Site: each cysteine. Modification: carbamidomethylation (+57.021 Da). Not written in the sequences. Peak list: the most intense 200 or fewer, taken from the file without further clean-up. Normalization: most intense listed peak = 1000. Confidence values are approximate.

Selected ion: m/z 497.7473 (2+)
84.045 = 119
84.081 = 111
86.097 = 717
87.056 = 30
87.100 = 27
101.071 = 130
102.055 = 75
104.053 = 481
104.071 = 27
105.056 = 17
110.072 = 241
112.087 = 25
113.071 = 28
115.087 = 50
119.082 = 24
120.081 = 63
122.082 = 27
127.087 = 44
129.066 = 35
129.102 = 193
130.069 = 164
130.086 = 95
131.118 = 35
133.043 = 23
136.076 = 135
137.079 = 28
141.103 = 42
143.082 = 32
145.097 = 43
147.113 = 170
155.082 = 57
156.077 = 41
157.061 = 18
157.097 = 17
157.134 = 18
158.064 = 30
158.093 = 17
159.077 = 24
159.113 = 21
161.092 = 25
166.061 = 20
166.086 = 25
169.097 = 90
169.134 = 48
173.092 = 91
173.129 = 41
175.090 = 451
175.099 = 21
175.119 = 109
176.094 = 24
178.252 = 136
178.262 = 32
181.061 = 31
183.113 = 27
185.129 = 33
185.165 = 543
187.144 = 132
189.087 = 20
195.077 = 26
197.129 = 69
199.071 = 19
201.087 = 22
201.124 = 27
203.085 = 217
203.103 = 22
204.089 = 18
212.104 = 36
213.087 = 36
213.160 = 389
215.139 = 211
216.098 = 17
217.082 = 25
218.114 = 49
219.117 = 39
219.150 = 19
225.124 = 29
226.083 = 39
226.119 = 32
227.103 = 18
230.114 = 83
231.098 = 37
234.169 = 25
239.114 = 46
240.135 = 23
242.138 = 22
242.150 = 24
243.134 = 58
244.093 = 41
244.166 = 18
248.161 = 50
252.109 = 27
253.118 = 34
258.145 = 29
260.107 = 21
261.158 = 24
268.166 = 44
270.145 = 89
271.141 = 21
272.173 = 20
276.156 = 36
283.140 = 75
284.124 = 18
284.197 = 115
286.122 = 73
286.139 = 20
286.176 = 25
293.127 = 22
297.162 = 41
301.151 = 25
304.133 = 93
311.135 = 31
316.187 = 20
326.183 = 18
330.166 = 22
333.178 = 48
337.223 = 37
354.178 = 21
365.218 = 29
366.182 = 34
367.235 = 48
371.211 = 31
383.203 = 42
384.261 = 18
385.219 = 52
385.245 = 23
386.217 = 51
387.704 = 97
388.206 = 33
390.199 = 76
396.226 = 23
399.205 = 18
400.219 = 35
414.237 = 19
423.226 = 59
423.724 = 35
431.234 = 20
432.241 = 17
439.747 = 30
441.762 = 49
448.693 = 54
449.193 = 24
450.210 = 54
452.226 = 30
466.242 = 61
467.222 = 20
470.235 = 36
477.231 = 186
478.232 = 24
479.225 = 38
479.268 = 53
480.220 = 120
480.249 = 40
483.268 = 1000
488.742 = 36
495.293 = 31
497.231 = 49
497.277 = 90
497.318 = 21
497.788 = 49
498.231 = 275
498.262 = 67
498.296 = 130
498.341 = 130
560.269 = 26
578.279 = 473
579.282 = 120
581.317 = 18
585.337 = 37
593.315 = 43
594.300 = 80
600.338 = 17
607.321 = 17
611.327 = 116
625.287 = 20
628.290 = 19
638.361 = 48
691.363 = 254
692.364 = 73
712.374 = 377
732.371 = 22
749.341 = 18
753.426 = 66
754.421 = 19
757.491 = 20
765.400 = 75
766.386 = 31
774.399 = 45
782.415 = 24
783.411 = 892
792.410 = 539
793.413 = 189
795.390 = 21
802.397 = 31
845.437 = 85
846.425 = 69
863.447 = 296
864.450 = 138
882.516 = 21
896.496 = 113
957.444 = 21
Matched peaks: [(147.113, "y(1)"), (276.156, "y(2)"), (333.178, "y(3)"), (390.199, "y(4)"), (477.231, "y(5)"), (578.279, "y(6)"), (691.363, "y(7)"), (792.410, "y(8)"), (863.447, "y(9)"), (203.085, "b(2)"), (304.133, "b(3)"), (129.102, "y(1)-H2O"), (130.086, "y(1)-NH3"), (258.145, "y(2)-H2O"), (230.114, "y(5)-H2O^2+"), (560.269, "y(6)-H2O"), (774.399, "y(8)-H2O"), (387.704, "y(8)-H2O^2+"), (845.437, "y(9)-H2O"), (846.425, "y(9)-NH3"), (423.226, "y(9)-H2O^2+"), (286.122, "b(3)-H2O"), (399.205, "b(4)-H2O"), (175.090, "a(2)"), (488.742, "precursor-H2O^2+"), (226.083, "int. GGE-H2O"), (244.093, "int. GGE"), (268.166, "int. ATL-H2O"), (286.176, "int. ATL"), (316.187, "int. TLT"), (84.045, "imm(E-H2O)"), (84.081, "imm(K-NH3)"), (86.097, "imm(L/I)"), (102.055, "imm(E)"), (104.053, "imm(M)"), (87.100, "imm(L/I) 13C"), (105.056, "imm(M) 13C"), (176.094, "a(2) 13C"), (204.089, "b(2) 13C"), (388.206, "y(8)-H2O^2+ 13C"), (423.724, "y(9)-H2O^2+ 13C"), (478.232, "y(5) 13C"), (579.282, "y(6) 13C"), (692.364, "y(7) 13C"), (793.413, "y(8) 13C"), (864.450, "y(9) 13C")]
Candidate sequences:
  MATLTSGGEK [secure, 99%]
Modified residues: none | Chemical formula: C40H71N11O16S | Bond coverage: 9 of 9 | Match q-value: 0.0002 | Protein: G patch domain-containing protein 4 (GPATCH4, Q5T3I0) | Precursor neutral mass: 993.480 Da

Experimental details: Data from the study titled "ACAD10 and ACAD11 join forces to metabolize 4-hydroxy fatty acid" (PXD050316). In terms of species, the sample is from Homo sapiens. Sample details: material: cell lysate affinity pull-down; extract: anti-HA pull-down. Digestion protease: trypsin. Note that the data were acquired on Orbitrap Fusion Lumos with HCD fragmentation.